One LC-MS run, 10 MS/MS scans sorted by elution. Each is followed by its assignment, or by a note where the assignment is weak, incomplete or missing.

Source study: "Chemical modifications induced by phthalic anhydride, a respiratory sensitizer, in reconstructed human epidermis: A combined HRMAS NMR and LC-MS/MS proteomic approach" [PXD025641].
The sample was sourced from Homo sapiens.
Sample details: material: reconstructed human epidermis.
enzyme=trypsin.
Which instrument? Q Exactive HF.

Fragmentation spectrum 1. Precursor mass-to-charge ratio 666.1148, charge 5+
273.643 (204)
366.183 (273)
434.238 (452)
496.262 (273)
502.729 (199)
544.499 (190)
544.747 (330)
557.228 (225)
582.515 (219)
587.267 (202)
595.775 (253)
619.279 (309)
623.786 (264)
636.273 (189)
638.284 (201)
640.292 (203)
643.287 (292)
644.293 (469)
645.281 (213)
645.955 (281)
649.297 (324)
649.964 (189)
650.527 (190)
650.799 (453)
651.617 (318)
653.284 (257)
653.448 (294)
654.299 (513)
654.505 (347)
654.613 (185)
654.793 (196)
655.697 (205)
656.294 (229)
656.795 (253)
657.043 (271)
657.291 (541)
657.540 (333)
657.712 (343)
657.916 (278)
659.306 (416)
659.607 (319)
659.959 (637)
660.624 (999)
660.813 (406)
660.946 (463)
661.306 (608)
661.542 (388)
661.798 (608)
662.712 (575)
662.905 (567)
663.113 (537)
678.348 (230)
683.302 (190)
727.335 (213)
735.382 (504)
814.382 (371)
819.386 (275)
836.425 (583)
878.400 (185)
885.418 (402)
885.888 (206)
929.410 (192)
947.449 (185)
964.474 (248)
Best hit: HGTIHGQTGDTTRHAHSGHGQSTQ(deam)TGSRTTGR isolated at M+1
Chance of being right: 35%
Runners-up: HGTIHGQTGDTTRHAHSGHGQ(deam)STQTGSRTTGR isolated at M+1 - 15%; HGTIHGQTGDTTRHAHSGHGQSTQTGSRTTGR isolated at M+2 - 5%
Observed mass: 3325.538 Da (M+1 peak)
Ions assigned for the leading candidate:
273.643 (204) b5 2+
366.183 (273) b7 2+
434.238 (452) y4
496.262 (273) n/a
502.729 (199) b10 2+
544.499 (190) n/a
544.747 (330) b11-NH3 2+
557.228 (225) n/a
582.515 (219) n/a
587.267 (202) n/a
595.775 (253) n/a
619.279 (309) n/a
623.786 (264) n/a
636.273 (189) n/a
638.284 (201) n/a
640.292 (203) n/a
643.287 (292) n/a
644.293 (469) n/a
645.281 (213) n/a
645.955 (281) n/a
649.297 (324) n/a
649.964 (189) n/a
650.527 (190) n/a
650.799 (453) n/a
651.617 (318) n/a
653.284 (257) n/a
653.448 (294) n/a
654.299 (513) n/a
654.505 (347) n/a
654.613 (185) n/a
654.793 (196) n/a
655.697 (205) n/a
656.294 (229) n/a
656.795 (253) n/a
657.043 (271) n/a
657.291 (541) n/a
657.540 (333) n/a
657.712 (343) n/a
657.916 (278) n/a
659.306 (416) n/a
659.607 (319) n/a
659.959 (637) n/a
660.624 (999) n/a
660.813 (406) y13-NH3 2+
660.946 (463) n/a
661.306 (608) n/a
661.542 (388) n/a
661.798 (608) n/a
662.712 (575) n/a
662.905 (567) n/a
663.113 (537) n/a
678.348 (230) n/a
683.302 (190) n/a
727.335 (213) n/a
735.382 (504) n/a
814.382 (371) b8-H2O
819.386 (275) n/a
836.425 (583) n/a
878.400 (185) y17 2+
885.418 (402) n/a
885.888 (206) n/a
929.410 (192) n/a
947.449 (185) y9-NH3
964.474 (248) y9

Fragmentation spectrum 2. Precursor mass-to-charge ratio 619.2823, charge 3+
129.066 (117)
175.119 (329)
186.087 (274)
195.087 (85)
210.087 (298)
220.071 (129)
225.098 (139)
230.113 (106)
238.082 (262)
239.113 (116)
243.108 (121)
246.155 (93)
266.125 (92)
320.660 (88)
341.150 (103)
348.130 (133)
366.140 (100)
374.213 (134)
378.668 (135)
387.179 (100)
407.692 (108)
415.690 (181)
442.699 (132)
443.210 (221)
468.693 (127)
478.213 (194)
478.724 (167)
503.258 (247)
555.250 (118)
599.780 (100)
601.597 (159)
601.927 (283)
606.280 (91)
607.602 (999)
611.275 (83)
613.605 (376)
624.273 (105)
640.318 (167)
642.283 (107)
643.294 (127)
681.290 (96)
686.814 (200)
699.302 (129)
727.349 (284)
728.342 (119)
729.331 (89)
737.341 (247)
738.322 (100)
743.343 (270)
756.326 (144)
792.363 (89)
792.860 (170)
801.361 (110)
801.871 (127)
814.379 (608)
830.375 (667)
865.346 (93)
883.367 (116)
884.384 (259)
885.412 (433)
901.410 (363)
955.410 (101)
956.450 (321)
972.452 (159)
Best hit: unassigned
Observed mass: 1854.825 Da

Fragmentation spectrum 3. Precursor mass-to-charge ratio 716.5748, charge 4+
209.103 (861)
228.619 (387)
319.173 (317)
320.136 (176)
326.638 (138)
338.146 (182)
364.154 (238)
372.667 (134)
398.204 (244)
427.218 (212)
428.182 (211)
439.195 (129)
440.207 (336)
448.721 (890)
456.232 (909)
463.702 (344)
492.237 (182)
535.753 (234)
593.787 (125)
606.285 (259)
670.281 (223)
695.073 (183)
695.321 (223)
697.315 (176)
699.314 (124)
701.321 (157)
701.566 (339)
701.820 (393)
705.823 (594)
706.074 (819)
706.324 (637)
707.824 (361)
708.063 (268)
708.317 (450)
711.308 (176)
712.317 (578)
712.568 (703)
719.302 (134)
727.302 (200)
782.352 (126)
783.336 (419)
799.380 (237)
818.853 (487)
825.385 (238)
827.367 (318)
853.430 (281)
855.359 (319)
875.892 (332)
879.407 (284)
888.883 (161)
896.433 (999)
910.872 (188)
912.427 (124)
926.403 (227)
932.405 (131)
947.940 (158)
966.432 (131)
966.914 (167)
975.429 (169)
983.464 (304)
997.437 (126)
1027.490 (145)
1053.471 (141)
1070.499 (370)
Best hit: HAETSSGGQAASSHEQARSSPGERHGSR isolated at M+2
Chance of being right: 65%
Runners-up: HAETSSGGQAASSHEQ(deam)ARSSPGERHGSR isolated at M+1 - 25%
Species: Homo sapiens | Observed mass: 2862.270 Da (M+2 peak)
Ions assigned for the leading candidate:
209.103 (861) b2
228.619 (387) y4 2+
319.173 (317) y3
320.136 (176) b3-H2O
326.638 (138) b7-H2O 2+
338.146 (182) b3
364.154 (238) b8 2+
372.667 (134) n/a
398.204 (244) n/a
427.218 (212) n/a
428.182 (211) b9 2+
439.195 (129) b4
440.207 (336) n/a
448.721 (890) n/a
456.232 (909) y4
463.702 (344) b10 2+
492.237 (182) n/a
535.753 (234) n/a
593.787 (125) n/a
606.285 (259) n/a
670.281 (223) b7
695.073 (183) n/a
695.321 (223) n/a
697.315 (176) n/a
699.314 (124) n/a
701.321 (157) n/a
701.566 (339) n/a
701.820 (393) n/a
705.823 (594) n/a
706.074 (819) n/a
706.324 (637) n/a
707.824 (361) n/a
708.063 (268) n/a
708.317 (450) n/a
711.308 (176) n/a
712.317 (578) n/a
712.568 (703) n/a
719.302 (134) b15 2+
727.302 (200) b8
782.352 (126) n/a
783.336 (419) b16 2+
799.380 (237) n/a
818.853 (487) b17 2+
825.385 (238) n/a
827.367 (318) a9
853.430 (281) n/a
855.359 (319) b9
875.892 (332) n/a
879.407 (284) n/a
888.883 (161) n/a
896.433 (999) n/a
910.872 (188) n/a
912.427 (124) n/a
926.403 (227) b10
932.405 (131) n/a
947.940 (158) n/a
966.432 (131) n/a
966.914 (167) n/a
975.429 (169) b20-NH3 2+
983.464 (304) n/a
997.437 (126) b11
1027.490 (145) n/a
1053.471 (141) n/a
1070.499 (370) n/a

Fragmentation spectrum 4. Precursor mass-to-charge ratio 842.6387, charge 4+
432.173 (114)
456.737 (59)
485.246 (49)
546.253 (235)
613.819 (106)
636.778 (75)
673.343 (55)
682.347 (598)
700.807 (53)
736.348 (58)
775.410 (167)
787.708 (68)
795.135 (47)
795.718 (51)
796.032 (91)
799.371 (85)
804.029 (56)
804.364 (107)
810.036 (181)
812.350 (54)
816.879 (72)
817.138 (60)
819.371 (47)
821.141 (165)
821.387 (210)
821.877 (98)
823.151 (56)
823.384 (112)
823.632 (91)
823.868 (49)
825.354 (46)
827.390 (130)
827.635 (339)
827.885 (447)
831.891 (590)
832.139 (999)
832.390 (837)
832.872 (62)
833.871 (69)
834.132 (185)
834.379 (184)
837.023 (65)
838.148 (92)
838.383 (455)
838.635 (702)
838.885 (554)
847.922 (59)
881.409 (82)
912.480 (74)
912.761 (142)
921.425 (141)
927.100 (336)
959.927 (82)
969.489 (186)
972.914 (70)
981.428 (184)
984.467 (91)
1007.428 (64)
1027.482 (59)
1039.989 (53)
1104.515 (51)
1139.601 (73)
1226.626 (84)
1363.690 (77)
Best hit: SSAGERHGSHHQ(deam)QSADSSRHSGIGHGQASSAVR isolated at M+1
Chance of being right: 70%
Runners-up: SSAGERHGSHHQQ(deam)SADSSRHSGIGHGQASSAVR isolated at M+1 - 15%
Species: Homo sapiens | Observed mass: 3366.526 Da (M+1 peak)
Ions assigned for the leading candidate:
432.173 (114) b5
456.737 (59) y9 2+
485.246 (49) y10 2+
546.253 (235) n/a
613.819 (106) y13 2+
636.778 (75) b12 2+
673.343 (55) y14-H2O 2+
682.347 (598) y14 2+
700.807 (53) b13 2+
736.348 (58) n/a
775.410 (167) y8
787.708 (68) y23 3+
795.135 (47) n/a
795.718 (51) n/a
796.032 (91) n/a
799.371 (85) n/a
804.029 (56) n/a
804.364 (107) n/a
810.036 (181) n/a
812.350 (54) n/a
816.879 (72) n/a
817.138 (60) n/a
819.371 (47) n/a
821.141 (165) n/a
821.387 (210) n/a
821.877 (98) n/a
823.151 (56) n/a
823.384 (112) n/a
823.632 (91) n/a
823.868 (49) n/a
825.354 (46) n/a
827.390 (130) n/a
827.635 (339) n/a
827.885 (447) n/a
831.891 (590) n/a
832.139 (999) n/a
832.390 (837) n/a
832.872 (62) n/a
833.871 (69) n/a
834.132 (185) n/a
834.379 (184) n/a
837.023 (65) n/a
838.148 (92) n/a
838.383 (455) n/a
838.635 (702) n/a
838.885 (554) n/a
847.922 (59) n/a
881.409 (82) y26 3+
912.480 (74) n/a
912.761 (142) n/a
921.425 (141) n/a
927.100 (336) y27 3+
959.927 (82) n/a
969.489 (186) y10
972.914 (70) n/a
981.428 (184) n/a
984.467 (91) n/a
1007.428 (64) n/a
1027.482 (59) n/a
1039.989 (53) n/a
1104.515 (51) n/a
1139.601 (73) y12
1226.626 (84) y13
1363.690 (77) y14

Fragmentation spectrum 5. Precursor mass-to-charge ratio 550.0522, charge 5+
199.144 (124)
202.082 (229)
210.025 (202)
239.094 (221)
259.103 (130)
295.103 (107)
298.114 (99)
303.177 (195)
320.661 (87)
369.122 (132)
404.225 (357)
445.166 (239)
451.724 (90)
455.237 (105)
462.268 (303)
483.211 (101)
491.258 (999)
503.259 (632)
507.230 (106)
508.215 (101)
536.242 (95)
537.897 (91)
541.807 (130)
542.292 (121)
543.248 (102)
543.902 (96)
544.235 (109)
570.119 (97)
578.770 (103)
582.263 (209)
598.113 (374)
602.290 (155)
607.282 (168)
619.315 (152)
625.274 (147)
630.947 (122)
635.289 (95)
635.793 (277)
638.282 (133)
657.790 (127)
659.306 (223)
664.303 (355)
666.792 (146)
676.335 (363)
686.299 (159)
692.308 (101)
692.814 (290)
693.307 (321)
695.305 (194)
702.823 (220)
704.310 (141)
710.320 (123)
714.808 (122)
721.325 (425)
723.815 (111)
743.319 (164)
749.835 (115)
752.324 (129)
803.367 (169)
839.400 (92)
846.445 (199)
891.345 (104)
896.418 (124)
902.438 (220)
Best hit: QGTTHGQTGDTTRHAHYGYGQSTQR isolated at M+1
Chance of being right: 80%
Runners-up: QGTTHGQ(deam)TGDTTRHAHYGYGQSTQR - 10%
Species: Homo sapiens | Observed mass: 2745.225 Da (M+1 peak)
Ions assigned for the leading candidate:
199.144 (124) n/a
202.082 (229) n/a
210.025 (202) n/a
239.094 (221) n/a
259.103 (130) n/a
295.103 (107) n/a
298.114 (99) n/a
303.177 (195) y2
320.661 (87) n/a
369.122 (132) n/a
404.225 (357) y3
445.166 (239) n/a
451.724 (90) n/a
455.237 (105) n/a
462.268 (303) n/a
483.211 (101) b10-H2O 2+
491.258 (999) y4
503.259 (632) n/a
507.230 (106) b5-H2O
508.215 (101) b5-NH3
536.242 (95) n/a
537.897 (91) n/a
541.807 (130) n/a
542.292 (121) n/a
543.248 (102) n/a
543.902 (96) n/a
544.235 (109) n/a
570.119 (97) n/a
578.770 (103) n/a
582.263 (209) b6
598.113 (374) n/a
602.290 (155) y5-NH3
607.282 (168) n/a
619.315 (152) y5
625.274 (147) n/a
630.947 (122) n/a
635.289 (95) n/a
635.793 (277) n/a
638.282 (133) n/a
657.790 (127) n/a
659.306 (223) y6-NH3
664.303 (355) n/a
666.792 (146) n/a
676.335 (363) y6
686.299 (159) n/a
692.308 (101) b7-H2O
692.814 (290) n/a
693.307 (321) b7-H2O 13C
695.305 (194) n/a
702.823 (220) y12 2+
704.310 (141) n/a
710.320 (123) b7
714.808 (122) n/a
721.325 (425) n/a
723.815 (111) n/a
743.319 (164) n/a
749.835 (115) n/a
752.324 (129) n/a
803.367 (169) n/a
839.400 (92) y7
846.445 (199) n/a
891.345 (104) n/a
896.418 (124) y8
902.438 (220) n/a

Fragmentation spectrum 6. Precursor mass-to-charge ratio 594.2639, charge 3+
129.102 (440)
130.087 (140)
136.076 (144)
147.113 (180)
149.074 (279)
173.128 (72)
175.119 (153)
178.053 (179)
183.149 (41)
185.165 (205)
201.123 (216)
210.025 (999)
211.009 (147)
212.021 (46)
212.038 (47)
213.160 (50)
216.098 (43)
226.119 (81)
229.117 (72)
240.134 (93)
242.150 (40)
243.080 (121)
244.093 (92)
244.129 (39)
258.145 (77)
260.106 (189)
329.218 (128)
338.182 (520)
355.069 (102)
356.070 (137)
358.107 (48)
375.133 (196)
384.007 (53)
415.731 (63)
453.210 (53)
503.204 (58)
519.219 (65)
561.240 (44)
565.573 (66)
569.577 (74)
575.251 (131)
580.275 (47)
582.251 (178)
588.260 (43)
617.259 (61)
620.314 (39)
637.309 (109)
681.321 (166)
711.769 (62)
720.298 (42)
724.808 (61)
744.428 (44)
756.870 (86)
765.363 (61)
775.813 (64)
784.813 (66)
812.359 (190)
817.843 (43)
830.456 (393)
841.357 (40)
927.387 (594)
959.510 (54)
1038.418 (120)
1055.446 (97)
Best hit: VIEHIMEDLDTNADK and a calcium ion in place of two protons (+37.947 Da), position not fixed by the fragments
Chance of being right: 40%
Observed mass: 1779.770 Da
Ions assigned:
129.102 (440) y1-H2O
130.087 (140) y1-NH3
136.076 (144) n/a
147.113 (180) y1
149.074 (279) n/a
173.128 (72) n/a
175.119 (153) n/a
178.053 (179) n/a
183.149 (41) n/a
185.165 (205) a2
201.123 (216) n/a
210.025 (999) n/a
211.009 (147) n/a
212.021 (46) n/a
212.038 (47) n/a
213.160 (50) b2
216.098 (43) n/a
226.119 (81) n/a
229.117 (72) n/a
240.134 (93) b4 2+
242.150 (40) n/a
243.080 (121) n/a
244.093 (92) n/a
244.129 (39) y2-H2O
258.145 (77) n/a
260.106 (189) n/a
329.218 (128) n/a
338.182 (520) n/a
355.069 (102) n/a
356.070 (137) n/a
358.107 (48) n/a
375.133 (196) n/a
384.007 (53) n/a
415.731 (63) n/a
453.210 (53) n/a
503.204 (58) b8 2+
519.219 (65) n/a
561.240 (44) y14 3+
565.573 (66) n/a
569.577 (74) n/a
575.251 (131) n/a
580.275 (47) n/a
582.251 (178) n/a
588.260 (43) prec-H2O 3+
617.259 (61) b10 2+
620.314 (39) n/a
637.309 (109) n/a
681.321 (166) n/a
711.769 (62) y12-NH3 2+
720.298 (42) y12 2+
724.808 (61) b12 2+
744.428 (44) n/a
756.870 (86) n/a
765.363 (61) n/a
775.813 (64) y13-H2O 2+
784.813 (66) y13 2+
812.359 (190) n/a
817.843 (43) b14 2+
830.456 (393) n/a
841.357 (40) y14 2+
927.387 (594) n/a
959.510 (54) n/a
1038.418 (120) n/a
1055.446 (97) n/a

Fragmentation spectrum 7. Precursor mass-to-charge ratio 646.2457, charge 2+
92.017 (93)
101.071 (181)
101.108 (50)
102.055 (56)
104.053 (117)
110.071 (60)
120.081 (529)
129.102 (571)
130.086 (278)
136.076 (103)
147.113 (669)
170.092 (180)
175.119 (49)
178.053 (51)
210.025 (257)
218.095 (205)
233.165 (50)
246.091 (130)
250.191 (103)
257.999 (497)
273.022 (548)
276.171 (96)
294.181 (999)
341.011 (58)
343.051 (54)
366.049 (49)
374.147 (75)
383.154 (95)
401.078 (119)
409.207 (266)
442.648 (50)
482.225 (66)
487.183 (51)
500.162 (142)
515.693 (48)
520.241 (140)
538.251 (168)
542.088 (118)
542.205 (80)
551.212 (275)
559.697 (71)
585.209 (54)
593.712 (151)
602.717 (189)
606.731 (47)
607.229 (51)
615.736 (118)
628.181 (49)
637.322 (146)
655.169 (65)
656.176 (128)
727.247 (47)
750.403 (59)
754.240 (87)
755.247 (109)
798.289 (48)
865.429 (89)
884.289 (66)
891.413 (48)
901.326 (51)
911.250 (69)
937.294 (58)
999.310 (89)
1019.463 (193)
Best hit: NMQDLVEDFK, carrying an iron(III) ion in place of three protons (+52.911 Da) at an undetermined site
Chance of being right: 90%
Species: Homo sapiens | Observed mass: 1290.477 Da
Ions assigned:
92.017 (93) n/a
101.071 (181) immonium Q
101.108 (50) immonium K
102.055 (56) immonium E
104.053 (117) immonium M
110.071 (60) n/a
120.081 (529) immonium F
129.102 (571) y1-H2O
130.086 (278) y1-NH3
136.076 (103) n/a
147.113 (669) y1
170.092 (180) n/a
175.119 (49) n/a
178.053 (51) n/a
210.025 (257) n/a
218.095 (205) a2
233.165 (50) n/a
246.091 (130) b2
250.191 (103) n/a
257.999 (497) n/a
273.022 (548) n/a
276.171 (96) y2-H2O
294.181 (999) y2
341.011 (58) n/a
343.051 (54) n/a
366.049 (49) n/a
374.147 (75) b3
383.154 (95) n/a
401.078 (119) n/a
409.207 (266) y3
442.648 (50) n/a
482.225 (66) n/a
487.183 (51) n/a
500.162 (142) n/a
515.693 (48) n/a
520.241 (140) y4-H2O
538.251 (168) y4
542.088 (118) b4
542.205 (80) n/a
551.212 (275) n/a
559.697 (71) n/a
585.209 (54) n/a
593.712 (151) n/a
602.717 (189) n/a
606.731 (47) n/a
607.229 (51) n/a
615.736 (118) n/a
628.181 (49) n/a
637.322 (146) y5
655.169 (65) b5
656.176 (128) n/a
727.247 (47) n/a
750.403 (59) y6
754.240 (87) b6
755.247 (109) n/a
798.289 (48) n/a
865.429 (89) n/a
884.289 (66) n/a
891.413 (48) n/a
901.326 (51) n/a
911.250 (69) n/a
937.294 (58) n/a
999.310 (89) n/a
1019.463 (193) n/a

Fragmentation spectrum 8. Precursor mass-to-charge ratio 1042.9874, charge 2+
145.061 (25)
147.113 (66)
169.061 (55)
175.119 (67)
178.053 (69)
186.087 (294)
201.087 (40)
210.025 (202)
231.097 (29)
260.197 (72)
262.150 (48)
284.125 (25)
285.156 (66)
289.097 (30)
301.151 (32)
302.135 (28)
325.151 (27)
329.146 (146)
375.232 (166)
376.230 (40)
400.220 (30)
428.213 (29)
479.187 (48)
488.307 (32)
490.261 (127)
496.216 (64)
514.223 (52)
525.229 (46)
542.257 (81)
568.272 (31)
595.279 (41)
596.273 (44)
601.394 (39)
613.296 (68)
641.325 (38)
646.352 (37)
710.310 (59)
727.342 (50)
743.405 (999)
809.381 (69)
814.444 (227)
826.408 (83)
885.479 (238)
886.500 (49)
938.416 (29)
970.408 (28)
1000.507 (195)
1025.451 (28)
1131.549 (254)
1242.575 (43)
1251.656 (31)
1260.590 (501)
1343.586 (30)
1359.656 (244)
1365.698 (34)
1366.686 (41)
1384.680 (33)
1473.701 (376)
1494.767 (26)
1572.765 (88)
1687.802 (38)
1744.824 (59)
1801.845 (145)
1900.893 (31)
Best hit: no peptide assigned
Observed mass: 2083.960 Da

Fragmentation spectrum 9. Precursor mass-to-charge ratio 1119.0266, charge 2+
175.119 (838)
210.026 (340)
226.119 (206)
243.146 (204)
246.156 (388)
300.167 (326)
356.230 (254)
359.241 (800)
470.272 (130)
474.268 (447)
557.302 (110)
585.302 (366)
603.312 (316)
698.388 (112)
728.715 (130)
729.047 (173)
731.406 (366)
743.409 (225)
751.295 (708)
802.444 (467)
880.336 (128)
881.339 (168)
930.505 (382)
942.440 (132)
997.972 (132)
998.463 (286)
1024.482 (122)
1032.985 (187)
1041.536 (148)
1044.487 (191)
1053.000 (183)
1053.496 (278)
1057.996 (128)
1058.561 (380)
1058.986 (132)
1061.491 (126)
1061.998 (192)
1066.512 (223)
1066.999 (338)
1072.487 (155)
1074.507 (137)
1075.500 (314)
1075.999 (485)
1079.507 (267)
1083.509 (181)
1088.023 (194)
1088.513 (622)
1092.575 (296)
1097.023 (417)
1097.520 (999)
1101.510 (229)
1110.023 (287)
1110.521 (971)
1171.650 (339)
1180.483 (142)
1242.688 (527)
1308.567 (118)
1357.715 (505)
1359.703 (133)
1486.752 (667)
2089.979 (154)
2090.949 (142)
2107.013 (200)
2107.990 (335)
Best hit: NKLNDLEDALQQAKEDLAR and an iron(III) ion in place of three protons (+52.911 Da), position not fixed by the fragments
Chance of being right: 90%
Species: Homo sapiens | Observed mass: 2236.039 Da
Ions assigned:
175.119 (838) y1
210.026 (340) n/a
226.119 (206) b2-NH3
243.146 (204) b2
246.156 (388) y2
300.167 (326) n/a
356.230 (254) b3
359.241 (800) y3
470.272 (130) b4
474.268 (447) y4
557.302 (110) n/a
585.302 (366) y5-H2O
603.312 (316) y5
698.388 (112) n/a
728.715 (130) n/a
729.047 (173) n/a
731.406 (366) y6
743.409 (225) n/a
751.295 (708) b6
802.444 (467) y7
880.336 (128) b7
881.339 (168) n/a
930.505 (382) y8
942.440 (132) n/a
997.972 (132) n/a
998.463 (286) n/a
1024.482 (122) n/a
1032.985 (187) n/a
1041.536 (148) y9-NH3
1044.487 (191) n/a
1053.000 (183) y18-H2O 2+
1053.496 (278) y18-NH3 2+
1057.996 (128) n/a
1058.561 (380) y9
1058.986 (132) n/a
1061.491 (126) n/a
1061.998 (192) y18 2+
1066.512 (223) n/a
1066.999 (338) n/a
1072.487 (155) n/a
1074.507 (137) n/a
1075.500 (314) n/a
1075.999 (485) n/a
1079.507 (267) n/a
1083.509 (181) n/a
1088.023 (194) n/a
1088.513 (622) n/a
1092.575 (296) n/a
1097.023 (417) n/a
1097.520 (999) n/a
1101.510 (229) n/a
1110.023 (287) prec-H2O 2+
1110.521 (971) prec-NH3 2+
1171.650 (339) y10
1180.483 (142) n/a
1242.688 (527) y11
1308.567 (118) n/a
1357.715 (505) y12
1359.703 (133) n/a
1486.752 (667) y13
2089.979 (154) n/a
2090.949 (142) n/a
2107.013 (200) n/a
2107.990 (335) n/a

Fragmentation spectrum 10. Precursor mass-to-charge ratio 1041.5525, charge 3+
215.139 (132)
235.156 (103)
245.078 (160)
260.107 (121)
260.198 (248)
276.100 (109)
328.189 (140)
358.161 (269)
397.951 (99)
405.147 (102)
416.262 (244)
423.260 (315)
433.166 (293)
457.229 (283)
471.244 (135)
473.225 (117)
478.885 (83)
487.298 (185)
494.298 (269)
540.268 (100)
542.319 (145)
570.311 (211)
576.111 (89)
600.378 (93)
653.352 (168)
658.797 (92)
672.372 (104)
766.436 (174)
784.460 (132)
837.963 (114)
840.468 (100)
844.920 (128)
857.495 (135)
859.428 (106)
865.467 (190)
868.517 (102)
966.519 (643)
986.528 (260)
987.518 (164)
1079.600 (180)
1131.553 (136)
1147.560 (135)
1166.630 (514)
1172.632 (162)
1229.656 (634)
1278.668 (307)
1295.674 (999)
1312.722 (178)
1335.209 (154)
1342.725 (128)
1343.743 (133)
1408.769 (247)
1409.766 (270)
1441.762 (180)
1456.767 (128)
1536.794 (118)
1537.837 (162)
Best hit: VLDELTLARTDLEMQIEGLNEELAYLK isolated at M+3
Chance of being right: 90%
Molecular formula: C137H227N33O47S | Species: Homo sapiens | Observed mass: 3121.636 Da (M+3 peak)
Ions assigned:
215.139 (132) n/a
235.156 (103) n/a
245.078 (160) n/a
260.107 (121) n/a
260.198 (248) y2
276.100 (109) n/a
328.189 (140) b3
358.161 (269) internal-LDE
397.951 (99) n/a
405.147 (102) n/a
416.262 (244) n/a
423.260 (315) y3
433.166 (293) n/a
457.229 (283) b4
471.244 (135) internal-LDEL
473.225 (117) n/a
478.885 (83) n/a
487.298 (185) n/a
494.298 (269) y4
540.268 (100) n/a
542.319 (145) a5
570.311 (211) b5
576.111 (89) n/a
600.378 (93) n/a
653.352 (168) b6-H2O
658.797 (92) n/a
672.372 (104) n/a
766.436 (174) b7-H2O
784.460 (132) b7
837.963 (114) n/a
840.468 (100) n/a
844.920 (128) n/a
857.495 (135) n/a
859.428 (106) n/a
865.467 (190) y7
868.517 (102) n/a
966.519 (643) n/a
986.528 (260) n/a
987.518 (164) n/a
1079.600 (180) n/a
1131.553 (136) n/a
1147.560 (135) n/a
1166.630 (514) n/a
1172.632 (162) n/a
1229.656 (634) n/a
1278.668 (307) y11
1295.674 (999) n/a
1312.722 (178) n/a
1335.209 (154) n/a
1342.725 (128) n/a
1343.743 (133) n/a
1408.769 (247) n/a
1409.766 (270) n/a
1441.762 (180) n/a
1456.767 (128) n/a
1536.794 (118) n/a
1537.837 (162) n/a